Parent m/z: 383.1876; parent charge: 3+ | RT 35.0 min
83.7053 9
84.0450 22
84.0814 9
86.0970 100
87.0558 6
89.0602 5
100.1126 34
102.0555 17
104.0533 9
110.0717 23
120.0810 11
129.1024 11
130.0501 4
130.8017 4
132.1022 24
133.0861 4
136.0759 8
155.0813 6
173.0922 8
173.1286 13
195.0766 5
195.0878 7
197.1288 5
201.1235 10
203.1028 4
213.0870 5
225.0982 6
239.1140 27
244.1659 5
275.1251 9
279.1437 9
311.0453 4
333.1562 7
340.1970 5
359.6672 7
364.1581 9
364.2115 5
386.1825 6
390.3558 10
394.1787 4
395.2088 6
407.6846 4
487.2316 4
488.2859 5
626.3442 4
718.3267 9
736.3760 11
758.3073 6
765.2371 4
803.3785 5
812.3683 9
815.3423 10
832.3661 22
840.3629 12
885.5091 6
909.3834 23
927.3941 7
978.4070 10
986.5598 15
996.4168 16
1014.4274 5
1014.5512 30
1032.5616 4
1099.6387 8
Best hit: HHINTDNPSL
Confidence: 90%
PTMs: none; Formula: C48H74N16O17; Theoretical neutral mass: 1146.5418 Da; Precursor mass error: -0.7 ppm; Intensity explained: 31%; Backbone bonds with an ion: 4 of 9; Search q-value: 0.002; Protein: Protein mono-ADP-ribosyltransferase PARP3 (PARP3, Q9Y6F1); Position in protein: 450-459; Protein's organism: Homo sapiens; Observed mass: 1146.541 Da; Residues whose order the peaks leave open: I3-D6, P8-S9
Assignments: 86.0970 = L/I immonium, 132.1022 = y1, 110.0717 = H immonium, 832.3661 = b7, 201.1235 = y2-H2O, 815.3423 = b7-NH3, 718.3267 = b6, 275.1251 = b2, 359.6672 = b6²⁺, 87.0558 = N immonium, 407.6846 = b7-H2O²⁺
Probable second peptide in the scan: THFTESHSSL (3+), giving 239.1140 = b2, 386.1825 = b3, 487.2316 = b4, 840.3629 = b7, 927.3941 = b8, 1014.4274 = b9

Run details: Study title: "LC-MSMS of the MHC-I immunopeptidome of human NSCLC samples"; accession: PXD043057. The biological source of the sample is Homo sapiens. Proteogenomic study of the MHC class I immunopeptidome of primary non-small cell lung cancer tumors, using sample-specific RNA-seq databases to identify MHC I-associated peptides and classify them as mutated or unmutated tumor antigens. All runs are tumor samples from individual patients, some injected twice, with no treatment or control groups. Take into account that no protease digestion was applied to these peptides. The measurements were made on orbitrap.